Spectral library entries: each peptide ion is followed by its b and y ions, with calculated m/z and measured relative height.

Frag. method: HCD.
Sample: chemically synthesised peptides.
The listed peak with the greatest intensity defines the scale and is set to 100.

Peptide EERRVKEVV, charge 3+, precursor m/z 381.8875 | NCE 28
(118.09,32) (y1)
(217.15,3) (y2)
(259.09,1) (b2)
(286.15,2) (b4^2)
(335.69,1) (b5^2)
(399.73,22) (b6^2)
(443.29,3) (y7^2)
(464.25,100) (b7^2)
(513.79,46) (b8^2)
(927.50,2) (b7)

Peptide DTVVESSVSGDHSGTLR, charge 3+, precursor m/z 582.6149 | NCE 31
(175.12,15) (y1)
(217.08,58) (b2)
(288.20,2) (y2)
(316.15,46) (b3)
(335.69,3) (y6^2)
(415.22,14) (b4)
(421.71,4) (y8^2)
(446.27,4) (y4)
(465.23,26) (y9^2)
(514.76,13) (y10^2)
(533.30,12) (y5)
(558.28,26) (y11^2)
(601.79,73) (y12^2)
(631.29,2) (b6)
(666.31,100) (y13^2)
(670.36,14) (y6)
(715.85,93) (y14^2)
(765.38,26) (y15^2)
(785.39,6) (y7)
(817.39,4) (b8)
(842.41,22) (y8)
(929.44,44) (y9)
(1028.51,6) (y10)
(1115.54,5) (y11)
(1202.58,8) (y12)
(1331.62,3) (y13)

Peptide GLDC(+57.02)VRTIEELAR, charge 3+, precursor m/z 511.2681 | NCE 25
(171.11,8) (b2)
(175.12,1) (y1)
(246.16,1) (y2)
(286.14,3) (b3)
(351.17,1) (b6^2)
(359.24,2) (y3)
(401.70,1) (b7^2)
(446.17,1) (b4)
(458.24,1) (b8^2)
(488.28,3) (y4)
(494.28,5) (y8^2)
(543.82,6) (y9^2)
(545.24,1) (b5)
(587.28,1) (b10^2)
(617.33,11) (y5)
(623.83,17) (y10^2)
(681.35,100) (y11^2)
(701.34,1) (b6)
(737.89,1) (y12^2)
(802.39,2) (b7)
(831.46,1) (y7)
(915.47,1) (b8)